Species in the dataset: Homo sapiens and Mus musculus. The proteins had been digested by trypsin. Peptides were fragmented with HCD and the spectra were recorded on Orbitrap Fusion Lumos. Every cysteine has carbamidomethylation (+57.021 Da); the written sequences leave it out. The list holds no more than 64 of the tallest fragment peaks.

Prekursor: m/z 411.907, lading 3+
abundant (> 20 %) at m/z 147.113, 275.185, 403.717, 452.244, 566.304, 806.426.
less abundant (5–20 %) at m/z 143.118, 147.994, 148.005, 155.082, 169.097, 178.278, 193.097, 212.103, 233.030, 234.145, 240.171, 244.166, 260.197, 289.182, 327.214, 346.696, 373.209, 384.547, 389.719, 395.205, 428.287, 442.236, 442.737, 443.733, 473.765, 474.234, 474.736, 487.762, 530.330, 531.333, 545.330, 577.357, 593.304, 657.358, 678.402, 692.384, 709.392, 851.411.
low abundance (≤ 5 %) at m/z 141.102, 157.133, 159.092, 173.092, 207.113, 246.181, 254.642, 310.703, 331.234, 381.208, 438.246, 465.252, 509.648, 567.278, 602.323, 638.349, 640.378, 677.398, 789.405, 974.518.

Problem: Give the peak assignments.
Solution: 147.113 y1 +K, 260.197 y2 +L, 331.234 y3 +A, 428.287 y4 +P, 657.358 y6 +DN, 327.214 b3 +GLR, 577.357 b5 +LH, 289.182 b5++, 692.384 b6 +D, 346.696 b6++, 806.426 b7 +N, 403.717 b7++, 452.244 b8++ +P, 974.518 b9 +A, 487.762 b9++, 789.405 b7-NH3, 395.205 b7-NH3++, 443.733 b8-NH3++, 143.118 a2, 141.102 internal-PA-CO, 169.097 internal-PA, 212.103 internal-NP

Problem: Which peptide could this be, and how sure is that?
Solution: GLRLHDNPALK
Conf.: very strong, 99%
Other candidates: none close

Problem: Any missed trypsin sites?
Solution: No cut occurred after R3, so the count is 1.

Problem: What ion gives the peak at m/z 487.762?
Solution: m/z 487.762 is identified as b9++, representing the first 9 residues (GLRLHDNPA), charge 2+.

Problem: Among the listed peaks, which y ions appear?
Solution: y1, y2, y3, y4 and y6.

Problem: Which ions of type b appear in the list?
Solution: b3, b5, b6, b7, b8 and b9.